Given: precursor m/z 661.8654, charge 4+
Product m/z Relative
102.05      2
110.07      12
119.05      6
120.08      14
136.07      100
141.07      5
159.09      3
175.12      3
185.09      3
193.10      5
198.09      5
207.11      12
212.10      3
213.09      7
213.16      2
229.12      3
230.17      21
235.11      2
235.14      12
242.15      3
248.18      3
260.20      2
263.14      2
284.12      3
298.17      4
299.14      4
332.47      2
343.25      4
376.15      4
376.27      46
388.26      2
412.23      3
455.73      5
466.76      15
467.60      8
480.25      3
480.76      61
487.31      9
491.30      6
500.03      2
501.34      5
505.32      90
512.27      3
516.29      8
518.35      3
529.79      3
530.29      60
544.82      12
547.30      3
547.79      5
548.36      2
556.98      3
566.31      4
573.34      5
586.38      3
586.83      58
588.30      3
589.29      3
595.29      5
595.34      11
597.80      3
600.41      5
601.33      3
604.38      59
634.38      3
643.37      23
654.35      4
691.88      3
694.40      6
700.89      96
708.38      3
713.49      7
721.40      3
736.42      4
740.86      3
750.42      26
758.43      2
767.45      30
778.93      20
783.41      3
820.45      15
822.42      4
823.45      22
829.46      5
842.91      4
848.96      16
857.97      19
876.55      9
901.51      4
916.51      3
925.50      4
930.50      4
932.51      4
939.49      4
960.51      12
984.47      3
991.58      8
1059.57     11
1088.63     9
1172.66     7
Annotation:
376.27: y1
505.32: y2
604.38: y3
767.45: y4
930.50: y5
343.25: b1
595.34: b3
298.17: b3++
694.40: b4
823.45: b5
412.23: b5++
960.51: b6
480.76: b6++
1059.57: b7
530.29: b7++
1172.66: b8
586.83: b8++
643.37: b9++
700.89: b10++
467.60: b10+++
750.42: b11++
778.93: b12++
829.46: b13++
857.97: b14++
939.49: b15++
487.31: y2-H2O
586.38: y3-H2O
691.88: b10-H2O++
820.45: b13-H2O++
848.96: b14-H2O++
932.51: a6
213.16: internal-VL
229.12: internal-VE
235.14: internal-YV-CO
263.14: internal-YV
102.05: imm E
110.07: imm H
136.07: imm Y
230.17: whole tag
Rank 1: (+229.16)-LHDVEHVLIDVGTGYYVEK(+229.16)
Confidence: almost certain
Modifications: a TMT 6/10/11-plex tag on the N-terminus and a TMT 6/10/11-plex tag on K19; Elemental formula: C116[13C]8H192N26[15N]2O35; Monoisotopic mass: 2643.4314 Da; Intensity explained: 76%; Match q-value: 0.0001; Protein: Prefoldin subunit 5 (PFDN5, A0ABI7ZA29); Organism: Felis catus; Measured neutral mass: 2643.432 Da

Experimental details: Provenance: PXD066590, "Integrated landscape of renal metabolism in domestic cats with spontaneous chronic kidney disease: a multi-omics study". Sample origin: Felis catus. Tissue bead-beaten in RIPA, spiked with beta-lactoglobulin, reduced, alkylated, acetone precipitated, trypsin/Lys-C digested, TMT 6-plex labelled, pooled, RP and SCX cleaned; nanoLC-MS/MS on Orbitrap Fusion Lumos, three injections per TMT set. Sample conditions: material: kidney cortex. Proteolytic enzyme: trypsin. Mass spectrometer used: Orbitrap Fusion Lumos.